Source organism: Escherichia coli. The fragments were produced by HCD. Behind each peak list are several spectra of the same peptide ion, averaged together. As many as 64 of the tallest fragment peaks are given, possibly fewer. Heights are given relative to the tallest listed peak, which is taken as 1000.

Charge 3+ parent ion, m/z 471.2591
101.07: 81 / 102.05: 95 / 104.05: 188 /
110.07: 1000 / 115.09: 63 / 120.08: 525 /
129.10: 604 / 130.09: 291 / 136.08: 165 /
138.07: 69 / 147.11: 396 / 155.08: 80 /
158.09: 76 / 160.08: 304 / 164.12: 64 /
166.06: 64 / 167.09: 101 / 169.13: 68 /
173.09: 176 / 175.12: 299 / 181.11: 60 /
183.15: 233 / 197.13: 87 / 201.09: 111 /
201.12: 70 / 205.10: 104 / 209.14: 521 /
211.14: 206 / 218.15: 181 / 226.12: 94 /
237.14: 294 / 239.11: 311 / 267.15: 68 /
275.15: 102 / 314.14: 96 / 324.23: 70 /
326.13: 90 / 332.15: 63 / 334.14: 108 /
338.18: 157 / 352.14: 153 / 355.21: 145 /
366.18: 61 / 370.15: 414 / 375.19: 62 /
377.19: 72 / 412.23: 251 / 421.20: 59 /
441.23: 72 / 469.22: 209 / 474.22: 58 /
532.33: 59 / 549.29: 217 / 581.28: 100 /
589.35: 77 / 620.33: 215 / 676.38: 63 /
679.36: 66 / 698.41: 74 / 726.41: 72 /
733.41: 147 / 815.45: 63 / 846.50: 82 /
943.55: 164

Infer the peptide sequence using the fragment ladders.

For the precursor at m/z 471.2591 in charge state 3+, the neutral mass is 1410.755 Da.

In the y series, reading runs from the C-terminus and begins at water plus a proton (19.018):
y1 147.11: +128.09 = K
y2 218.15: +71.04 = A
y3 355.21: +137.06 = H
y4 412.23: +57.02 = G
y5 549.29: +137.06 = H
y6 620.33: +71.04 = A
y7 733.41: +113.08 = L/I
y8 846.50: +113.09 = L/I
y9 943.55: +97.05 = P
Delta mass, final y ion to intact peptide (MH+): 468.21 = residues not identified by this step

b series | from N-terminus | start H+ (1.007):
b 370.15: +369.14 = residues not identified by this step
b 469.22: +99.07 = V
b 679.36: +210.14 = possibly L/I + P (order not shown)

These steps get as far as {369.14}VPLLAHGHAK, leaving the gaps open. Read L as L or I.

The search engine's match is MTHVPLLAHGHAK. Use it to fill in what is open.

MTH weighs 369.147, for the gap of 369.14.
Its calculated mass is 1410.755 Da, and the precursor gives 1410.755.

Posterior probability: 99%
Peak identities: 110.07 = H immonium; 129.10 = y1-H2O; 209.14 = int HV-CO; 370.15 = b3; 147.11 = y1; 239.11 = int TH; 237.14 = int HV; 130.09 = y1-NH3; 412.23 = y4; 183.15 = int PL-CO; 549.29 = y5; 620.33 = y6; 469.22 = b4; 211.14 = int PL; 104.05 = M immonium; 218.15 = y2; 943.55 = y9; 338.18 = y3-NH3; 352.14 = b3-H2O; 733.41 = y7; 355.21 = y3; 205.10 = a2; 275.15 = y5(2+); 197.13 = int VP; 846.50 = y8; 589.35 = int PLLAHG; 441.23 = a4; 201.12 = y2-NH3; 324.23 = int PLL; 169.13 = int VP-CO; 679.36 = b6; 332.15 = int HGH; 532.33 = int PLLAH